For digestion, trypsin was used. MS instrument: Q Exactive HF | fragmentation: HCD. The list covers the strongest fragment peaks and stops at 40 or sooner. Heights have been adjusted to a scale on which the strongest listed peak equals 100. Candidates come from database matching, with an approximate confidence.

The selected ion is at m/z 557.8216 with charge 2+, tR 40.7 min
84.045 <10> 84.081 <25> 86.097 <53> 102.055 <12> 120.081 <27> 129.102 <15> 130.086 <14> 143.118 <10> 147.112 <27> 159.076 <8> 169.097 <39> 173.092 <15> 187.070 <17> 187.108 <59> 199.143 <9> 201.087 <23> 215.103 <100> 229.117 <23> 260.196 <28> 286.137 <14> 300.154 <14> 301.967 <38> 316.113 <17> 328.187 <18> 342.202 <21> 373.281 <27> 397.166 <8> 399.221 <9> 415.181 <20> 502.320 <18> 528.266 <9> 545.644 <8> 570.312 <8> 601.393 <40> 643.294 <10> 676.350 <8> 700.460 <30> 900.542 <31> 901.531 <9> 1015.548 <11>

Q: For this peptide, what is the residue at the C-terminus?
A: That is lysine (K).

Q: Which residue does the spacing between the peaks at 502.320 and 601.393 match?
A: A residue mass of 99.068, that of valine (V), matches the observed gap of 99.073.

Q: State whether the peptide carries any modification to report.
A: Modifications to report: none.

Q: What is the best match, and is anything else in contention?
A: VDAEVVELLK (prob. 99%)

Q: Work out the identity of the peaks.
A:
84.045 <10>[imm. E-H2O] 84.081 <25>[imm. K-NH3] 86.097 <53>[imm. L/I] 102.055 <12>[imm. E] 120.081 <27>[?] 129.102 <15>[y1-H2O+] 130.086 <14>[y1-NH3+] 143.118 <10>[?] 147.112 <27>[y1+] 159.076 <8>[internal DA-CO] 169.097 <39>[?] 173.092 <15>[internal AE-CO] 187.070 <17>[internal DA] 187.108 <59>[a2+] 199.143 <9>[internal VV] 201.087 <23>[internal AE] 215.103 <100>[b2+] 229.117 <23>[internal EV] 260.196 <28>[y2+] 286.137 <14>[b3+] 300.154 <14>[internal AEV] 301.967 <38>[?] 316.113 <17>[internal DAE] 328.187 <18>[internal EVV] 342.202 <21>[internal VEL] 373.281 <27>[y3+] 397.166 <8>[b4-H2O+] 399.221 <9>[internal AEVV] 415.181 <20>[b4+] 502.320 <18>[y4+] 528.266 <9>[?] 545.644 <8>[?] 570.312 <8>[?] 601.393 <40>[y5+] 643.294 <10>[?] 676.350 <8>[?] 700.460 <30>[y6+] 900.542 <31>[y8+] 901.531 <9>[?] 1015.548 <11>[y9+]

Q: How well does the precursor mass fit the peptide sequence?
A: Against the calculated m/z of 557.8213, the error is +0.5 ppm.

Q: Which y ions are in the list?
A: y1, y2, y3, y4, y5, y6, y8 and y9.

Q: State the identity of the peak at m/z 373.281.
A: Identity of m/z 373.281: y3+ - the last 3 residues (LLK), charge 1+.

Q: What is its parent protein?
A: Germin-like protein (LOC123451024, A0A8I7B6Q0, Hordeum vulgare), residues 210 to 219.